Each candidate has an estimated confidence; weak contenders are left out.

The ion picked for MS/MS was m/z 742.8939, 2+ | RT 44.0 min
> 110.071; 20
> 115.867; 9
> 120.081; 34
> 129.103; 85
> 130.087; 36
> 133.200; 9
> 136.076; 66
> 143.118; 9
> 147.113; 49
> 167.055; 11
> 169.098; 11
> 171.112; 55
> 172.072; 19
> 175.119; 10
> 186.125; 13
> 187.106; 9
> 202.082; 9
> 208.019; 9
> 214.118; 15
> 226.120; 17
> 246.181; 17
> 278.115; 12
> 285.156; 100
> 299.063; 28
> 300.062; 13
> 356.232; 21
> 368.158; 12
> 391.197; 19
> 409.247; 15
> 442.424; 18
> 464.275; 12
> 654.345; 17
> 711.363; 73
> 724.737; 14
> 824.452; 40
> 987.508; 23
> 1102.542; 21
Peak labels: y1 147.113; y2 246.181; y3 409.247; y6 654.345; y7 711.363; y8 824.452; y9 987.508; b2 171.112; b3 285.156; y1-H2O 129.103; y1-NH3 130.087; a2 143.118; int(GN) 172.072; int(NV-CO) 186.125; int(GSG) 202.082; int(NV) 214.118; int(NY) 278.115; int(NYL) 391.197; imm(Y) 136.076
Leading candidate: IGNVNYLGSGTYVK
Reliability: confident
Elemental formula: C67H105N17O21
Explained intensity: 71%
Cleavages seen: 9 of 13
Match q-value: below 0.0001
Neutral mass: 1483.773 Da

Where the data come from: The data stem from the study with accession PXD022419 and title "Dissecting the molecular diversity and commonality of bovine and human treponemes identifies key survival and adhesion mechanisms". Proteins were digested with trypsin. Instrument | Q Exactive.